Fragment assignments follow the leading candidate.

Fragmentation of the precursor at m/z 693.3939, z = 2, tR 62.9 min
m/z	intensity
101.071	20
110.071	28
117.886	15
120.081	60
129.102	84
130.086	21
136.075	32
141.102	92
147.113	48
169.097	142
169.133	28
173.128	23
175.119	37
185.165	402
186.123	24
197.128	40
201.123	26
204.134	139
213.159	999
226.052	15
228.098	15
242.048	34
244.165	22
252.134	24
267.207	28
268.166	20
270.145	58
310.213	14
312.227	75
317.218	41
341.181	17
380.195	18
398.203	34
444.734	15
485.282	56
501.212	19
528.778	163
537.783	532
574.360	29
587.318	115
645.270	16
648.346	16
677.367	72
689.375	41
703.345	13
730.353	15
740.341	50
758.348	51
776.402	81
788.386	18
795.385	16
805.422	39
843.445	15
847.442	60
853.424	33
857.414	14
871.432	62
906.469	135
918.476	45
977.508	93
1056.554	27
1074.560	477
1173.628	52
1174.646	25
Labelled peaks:
147.113 y1
204.134 y2
317.218 y3
574.360 y6
677.367 y7
805.422 y8
906.469 y9
977.508 y10
1074.560 y11
537.783 y11^2+
1173.628 y12
587.318 y12^2+
213.159 b2
312.227 b3
129.102 y1-H2O
130.086 y1-NH3
186.123 y2-H2O
444.734 y9-H2O^2+
1056.554 y11-H2O
528.778 y11-H2O^2+
185.165 a2
141.102 int(PA-CO)
169.097 int(PA)
169.133 int(VP-CO)
173.128 int(SL-CO)
197.128 int(VP)
201.123 int(SL)
252.134 int(PAT-H2O)
268.166 int(VPA)
270.145 int(PAT)
398.203 int(PATQ)
501.212 int(PATQC)
101.071 imm. Q
Sequences that fit:
  LVVPATQCGSLIGK	0.99
Mods: none
Chemical formula: C61H108N16O18S
Calculated mass: 1384.7748 Da
Error: -1.1 ppm
Intensity explained: 81%
Bonds covered: 10 of 13
Protein: Poly(rC)-binding protein 1 (PCBP1, Q15365)
Organism: Homo sapiens
Order taken from the database: L1-V2, G9-L11

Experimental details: Sample: Homo sapiens. Sample conditions: strain: HEK293; material: cell lysate; extract: GFP-Trap affinity pull-down. The proteins underwent trypsin digestion. MS2 spectra: HCD, acquired on Q Exactive HF-X.